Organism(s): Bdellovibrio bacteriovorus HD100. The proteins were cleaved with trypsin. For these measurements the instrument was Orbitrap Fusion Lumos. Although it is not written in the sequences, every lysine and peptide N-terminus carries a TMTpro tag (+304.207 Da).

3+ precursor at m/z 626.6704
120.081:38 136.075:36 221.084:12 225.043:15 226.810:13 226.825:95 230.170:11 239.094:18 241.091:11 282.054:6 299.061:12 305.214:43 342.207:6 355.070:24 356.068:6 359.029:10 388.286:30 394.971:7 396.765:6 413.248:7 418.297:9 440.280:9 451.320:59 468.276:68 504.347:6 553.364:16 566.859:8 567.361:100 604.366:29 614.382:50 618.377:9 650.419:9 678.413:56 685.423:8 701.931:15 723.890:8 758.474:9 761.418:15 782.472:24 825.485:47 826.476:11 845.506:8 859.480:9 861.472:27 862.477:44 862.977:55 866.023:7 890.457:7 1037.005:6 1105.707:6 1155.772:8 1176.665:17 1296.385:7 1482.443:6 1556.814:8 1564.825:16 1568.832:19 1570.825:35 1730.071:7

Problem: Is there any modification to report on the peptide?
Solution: Yes. What should be reported: oxidation on M7.

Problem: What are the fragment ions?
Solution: 451.32 (y1+ +K), 614.38 (y2+ +Y), 761.42 (y3+ +M[Oxidation]), 890.46 (y4+ +E), 468.28 (b1+ +Y), 678.41 (b3+ +PI), 825.49 (b4+ +F), 440.28 (a1+), 650.42 (a3+), 120.08 (immonium F), 136.08 (immonium Y), 305.21 (cleaved tag)

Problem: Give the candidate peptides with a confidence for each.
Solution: YPIFYEM[Oxidation]YK
Assignment confidence: near certain, 99%

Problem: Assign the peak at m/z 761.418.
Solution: Peak at m/z 761.418, assigned y3+: the last 3 residues (MYK), charge 1+.

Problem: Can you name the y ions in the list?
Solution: y1, y2, y3 and y4.

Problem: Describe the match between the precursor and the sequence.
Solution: Error -2.0 ppm vs. calculated m/z 626.6716.

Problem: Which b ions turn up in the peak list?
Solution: b1, b3 and b4.